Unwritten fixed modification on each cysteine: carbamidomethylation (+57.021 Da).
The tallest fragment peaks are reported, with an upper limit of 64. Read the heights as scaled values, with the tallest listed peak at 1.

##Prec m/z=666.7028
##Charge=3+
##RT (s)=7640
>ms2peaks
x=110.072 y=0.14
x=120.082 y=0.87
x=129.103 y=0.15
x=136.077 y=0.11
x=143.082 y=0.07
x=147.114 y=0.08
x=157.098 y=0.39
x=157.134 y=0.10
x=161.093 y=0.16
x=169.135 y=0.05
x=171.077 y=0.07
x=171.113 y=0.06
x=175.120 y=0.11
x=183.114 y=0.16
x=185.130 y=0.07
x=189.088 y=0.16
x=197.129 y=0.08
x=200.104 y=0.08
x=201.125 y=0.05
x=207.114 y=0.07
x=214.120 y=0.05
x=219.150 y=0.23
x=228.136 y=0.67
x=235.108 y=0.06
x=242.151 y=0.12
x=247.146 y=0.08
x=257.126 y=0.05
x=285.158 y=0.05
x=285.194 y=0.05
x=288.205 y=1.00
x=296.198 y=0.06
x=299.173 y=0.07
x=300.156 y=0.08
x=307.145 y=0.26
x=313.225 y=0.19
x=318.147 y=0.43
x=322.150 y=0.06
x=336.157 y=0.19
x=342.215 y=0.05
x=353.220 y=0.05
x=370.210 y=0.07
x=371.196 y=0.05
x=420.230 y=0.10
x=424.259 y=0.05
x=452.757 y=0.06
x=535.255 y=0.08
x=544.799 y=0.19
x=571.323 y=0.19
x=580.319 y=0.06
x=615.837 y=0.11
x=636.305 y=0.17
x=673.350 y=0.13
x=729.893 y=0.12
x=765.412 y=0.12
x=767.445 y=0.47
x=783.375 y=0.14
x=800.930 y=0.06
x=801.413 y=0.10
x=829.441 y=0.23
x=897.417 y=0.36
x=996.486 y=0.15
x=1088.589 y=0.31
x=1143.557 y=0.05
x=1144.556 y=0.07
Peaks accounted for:
mz,ion
110.07,imm(H)
129.10,a2
143.08,internal AA
157.10,b2
157.13,internal AL-CO
169.14,internal PV-CO
171.11,internal LG
175.12,y1
185.13,internal AL
197.13,internal PV
200.10,internal GAA
228.14,b3
242.15,internal GAL
288.21,y2
299.17,internal GALG
300.16,internal ALD
371.20,internal AALD
452.76,y8²⁺
544.80,y10²⁺
571.32,y5
580.32,y11²⁺
615.84,y12²⁺
673.35,y13²⁺
729.89,y14²⁺
765.41,y15²⁺
767.45,y7
800.93,y16²⁺
829.44,y17²⁺
1088.59,y10
Possible sequences:
#1 VGALGAALDAAPSHPVPADLR	very high
Modified residues: none; Calculated mass: 1997.0694 Da; Error: +8.6 ppm; Cleavages seen: 15 of 20; Protein match: Long-chain fatty acid transport protein 5 (SLC27A5, Q9Y2P5); Position in protein: 261-281; Order not fixed by the main ion series: V1-G2, P12-S13, P15-V16, P17-D19

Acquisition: organism=Homo sapiens. The peptide ions were fragmented by HCD.